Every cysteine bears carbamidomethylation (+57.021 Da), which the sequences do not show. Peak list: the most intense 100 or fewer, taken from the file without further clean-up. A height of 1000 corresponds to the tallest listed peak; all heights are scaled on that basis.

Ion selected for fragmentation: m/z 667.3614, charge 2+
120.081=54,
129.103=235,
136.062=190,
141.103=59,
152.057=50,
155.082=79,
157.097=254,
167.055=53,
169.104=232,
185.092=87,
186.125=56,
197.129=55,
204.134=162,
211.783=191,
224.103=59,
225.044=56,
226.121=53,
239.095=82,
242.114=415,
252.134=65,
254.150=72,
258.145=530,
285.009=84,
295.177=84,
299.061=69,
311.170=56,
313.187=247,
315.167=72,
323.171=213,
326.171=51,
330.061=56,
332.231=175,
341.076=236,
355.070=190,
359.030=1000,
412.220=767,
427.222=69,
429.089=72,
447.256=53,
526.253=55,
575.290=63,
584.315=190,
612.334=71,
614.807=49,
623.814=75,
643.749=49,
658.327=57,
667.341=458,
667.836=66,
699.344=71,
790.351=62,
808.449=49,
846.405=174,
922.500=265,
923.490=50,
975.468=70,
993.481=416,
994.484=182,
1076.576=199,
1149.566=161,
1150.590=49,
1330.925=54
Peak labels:
* 186.125 = b2
* 226.121 = internal GPA
* 252.134 = internal PGP
* 258.145 = y3
* 311.170 = internal PVN
* 315.167 = y4
* 323.171 = internal PGPA
* 326.171 = internal PVE
* 412.220 = y5
* 427.222 = internal PVET
* 612.334 = b6
* 808.449 = b8
* 922.500 = b9
* 1076.576 = b11
Call: GKPVETPVNPGPAA (prob. 0.90)
Chemical formula: C59H96N16O19 | Precursor mass error: +3.4 ppm | Explained intensity: 26% | Bond coverage: 6 of 13 | Protein: Hypothetical transcriptional regulator NosR (BruAb2_0906, Q576Z1) | Location: 774-787 | Taxon: Brucella abortus | Residues the ladder does not order: G1-K2, P3-T6, P7-V8, P12-A14
Likely interfering peptide: SPGVFFDHDKGK, 2+, precursor 667.33. Ions: b2 185.092, y2 204.134, b3 242.114, y3 332.231, y4 447.256, y5 584.315, y6 699.344, y7 846.405, y8 993.481, y10 1149.566

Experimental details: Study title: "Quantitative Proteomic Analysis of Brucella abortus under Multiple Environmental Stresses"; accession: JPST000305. Organism: Brucella abortus. Recorded for this sample: strain: 104-M; material: cells. Protease used: trypsin. MS instrument: Q Exactive.